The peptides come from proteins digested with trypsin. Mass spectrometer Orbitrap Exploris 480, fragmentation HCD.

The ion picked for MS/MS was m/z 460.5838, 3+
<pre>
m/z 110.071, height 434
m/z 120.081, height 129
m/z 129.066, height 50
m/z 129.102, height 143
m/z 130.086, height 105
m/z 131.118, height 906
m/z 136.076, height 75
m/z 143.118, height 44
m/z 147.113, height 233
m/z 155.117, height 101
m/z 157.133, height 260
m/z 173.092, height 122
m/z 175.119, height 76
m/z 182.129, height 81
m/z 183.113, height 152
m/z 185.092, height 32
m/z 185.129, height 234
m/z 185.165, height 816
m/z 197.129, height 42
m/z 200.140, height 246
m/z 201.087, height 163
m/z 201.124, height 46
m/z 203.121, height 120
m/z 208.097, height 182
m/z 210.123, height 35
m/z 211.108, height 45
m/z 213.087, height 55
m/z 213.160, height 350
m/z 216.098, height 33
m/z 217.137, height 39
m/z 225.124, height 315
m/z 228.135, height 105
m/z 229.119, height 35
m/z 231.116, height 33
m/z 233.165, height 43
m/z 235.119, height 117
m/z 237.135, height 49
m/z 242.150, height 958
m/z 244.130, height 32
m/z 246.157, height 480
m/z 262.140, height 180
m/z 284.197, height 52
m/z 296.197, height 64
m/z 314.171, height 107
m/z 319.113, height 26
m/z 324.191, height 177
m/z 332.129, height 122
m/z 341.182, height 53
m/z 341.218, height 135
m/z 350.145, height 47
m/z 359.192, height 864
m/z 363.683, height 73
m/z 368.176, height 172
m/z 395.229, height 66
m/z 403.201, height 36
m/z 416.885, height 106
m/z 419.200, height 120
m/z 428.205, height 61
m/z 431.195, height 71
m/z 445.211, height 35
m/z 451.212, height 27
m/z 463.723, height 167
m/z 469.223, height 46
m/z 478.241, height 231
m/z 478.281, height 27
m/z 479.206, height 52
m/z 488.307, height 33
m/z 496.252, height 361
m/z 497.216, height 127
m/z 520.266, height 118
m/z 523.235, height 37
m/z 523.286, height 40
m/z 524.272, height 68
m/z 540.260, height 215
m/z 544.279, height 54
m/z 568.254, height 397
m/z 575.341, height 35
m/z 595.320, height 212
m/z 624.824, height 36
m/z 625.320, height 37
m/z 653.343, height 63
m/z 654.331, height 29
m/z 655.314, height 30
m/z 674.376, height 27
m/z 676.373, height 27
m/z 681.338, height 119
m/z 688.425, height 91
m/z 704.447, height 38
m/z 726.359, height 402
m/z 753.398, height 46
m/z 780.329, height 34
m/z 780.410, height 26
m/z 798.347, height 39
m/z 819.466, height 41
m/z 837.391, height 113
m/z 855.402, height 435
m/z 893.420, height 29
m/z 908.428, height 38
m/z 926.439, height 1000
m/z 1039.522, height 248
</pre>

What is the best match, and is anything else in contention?
1. LQVLAEMVHPDK (prob. 0.99)

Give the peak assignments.
110.071: imm. H
129.102: y1-H2O+
130.086: y1-NH3+
147.113: y1+
157.133: internal-LA-CO
173.092: internal-AE-CO
185.092: internal-PD-CO
185.129: internal-LA
185.165: internal-VL-CO
200.140: internal-QV-CO
201.087: internal-AE
213.087: internal-PD
213.160: internal-VL
225.124: b2-NH3+
228.135: internal-QV
235.119: internal-HP
237.135: internal-VH
242.150: b2+
244.130: y2-H2O+
262.140: y2+
284.197: internal-VLA
314.171: internal-LAE
324.191: b3-NH3+
332.129: internal-AEM
341.182: y3-H2O+
341.218: b3+
350.145: internal-HPD
359.192: y3+
363.683: y6++
368.176: internal-MVH
419.200: y7-H2O++
428.205: y7++
431.195: internal-AEMV
445.211: internal-LAEM
463.723: y8++
478.241: y4-H2O+
496.252: y4+
497.216: internal-EMVH
520.266: y9++
595.320: y5+
624.824: y11-H2O++
625.320: y11-NH3++
726.359: y6+
837.391: y7-H2O+
855.402: y7+
908.428: y8-H2O+
926.439: y8+
1039.522: y9+
Probable second peptide in the scan: VMLSLVEK (2+), giving b2+ 231.116, y4+ 488.307, y5+ 575.341, y6+ 688.425, y7+ 819.466